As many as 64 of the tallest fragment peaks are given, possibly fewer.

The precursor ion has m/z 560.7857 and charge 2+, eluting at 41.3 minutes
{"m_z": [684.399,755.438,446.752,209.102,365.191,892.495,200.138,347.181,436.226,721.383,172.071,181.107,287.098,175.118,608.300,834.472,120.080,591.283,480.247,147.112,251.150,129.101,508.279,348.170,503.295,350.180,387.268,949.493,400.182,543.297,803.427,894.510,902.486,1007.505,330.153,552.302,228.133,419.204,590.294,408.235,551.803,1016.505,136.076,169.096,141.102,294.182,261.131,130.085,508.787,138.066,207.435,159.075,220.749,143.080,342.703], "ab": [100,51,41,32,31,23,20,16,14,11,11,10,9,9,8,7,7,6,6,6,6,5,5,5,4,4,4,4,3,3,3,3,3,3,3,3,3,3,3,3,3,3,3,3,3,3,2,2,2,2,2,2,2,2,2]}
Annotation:
mz,ion
147.112,y1+ +K
294.182,y2+ +F
480.247,y3+ +E(cam)
608.300,y4+ +Q
721.383,y5+ +L
834.472,y6+ +L
949.493,y7+ +D
172.071,b2+ +NG
287.098,b3+ +D
400.182,b4+ +L
129.101,y1-H2O+
130.085,y1-NH3+
590.294,y4-H2O+
591.283,y4-NH3+
120.080,imm. F
Likeliest peptide: NGDLLQE(cam)FK, probability 90%
Modifications: carbamidomethylation on E7
Calculated mass: 1119.5560 Da
Error: +0.7 ppm
Matched intensity: 17%
Backbone bonds with an ion: 7 of 8
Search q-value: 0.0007
From protein: Thioredoxin domain-containing protein (txdc-12.1, Q9NA78)
Location: 123-131
Protein's organism: Caenorhabditis elegans
Order taken from the database: N1-G2

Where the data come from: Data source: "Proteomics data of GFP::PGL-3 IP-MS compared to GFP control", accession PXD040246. The sample originates from Caenorhabditis elegans. Sample conditions: material: embryos; treatment: heat stress (26 °C); extract: GFP-Trap immunoprecipitation. Digestion of the proteins employed trypsin. Fragmentation: HCD; instrument: Orbitrap Exploris 480.